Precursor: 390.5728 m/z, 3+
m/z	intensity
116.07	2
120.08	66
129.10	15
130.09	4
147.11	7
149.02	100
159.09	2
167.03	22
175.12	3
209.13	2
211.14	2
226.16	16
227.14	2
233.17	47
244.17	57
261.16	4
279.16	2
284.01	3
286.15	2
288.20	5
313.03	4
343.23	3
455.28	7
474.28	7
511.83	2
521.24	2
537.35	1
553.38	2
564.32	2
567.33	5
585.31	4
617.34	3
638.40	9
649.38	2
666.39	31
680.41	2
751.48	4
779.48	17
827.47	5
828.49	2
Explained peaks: 147.11 -> y1+ +K, 244.17 -> y2+ +P, 343.23 -> y3+ +V, 553.38 -> y5+ +PL, 455.28 -> y8++ +ERA, 511.83 -> y9++ +I, 261.16 -> b2+ +FI, 617.34 -> b5+ +ERA, 827.47 -> b7+ +PL, 129.10 -> y1-H2O+, 130.09 -> y1-NH3+, 226.16 -> y2-H2O+, 227.14 -> y2-NH3+, 233.17 -> a2+, 211.14 -> int(PL), 286.15 -> int(ER), 120.08 -> F immonium
Top hit: FIERAPLVPK (99%)
PTMs: none
Molecular formula: C56H92N14O13
Calculated mass: 1168.6968 Da
Error: -0.2 ppm
Intensity explained: 51%
Protein match: Large ribosomal subunit protein uL16m (MRPL16, Q9NX20)
Residues: 52-61
Organism: Homo sapiens

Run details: Sampled organism(s): Homo sapiens. The protease here was trypsin. The fragments were produced by HCD.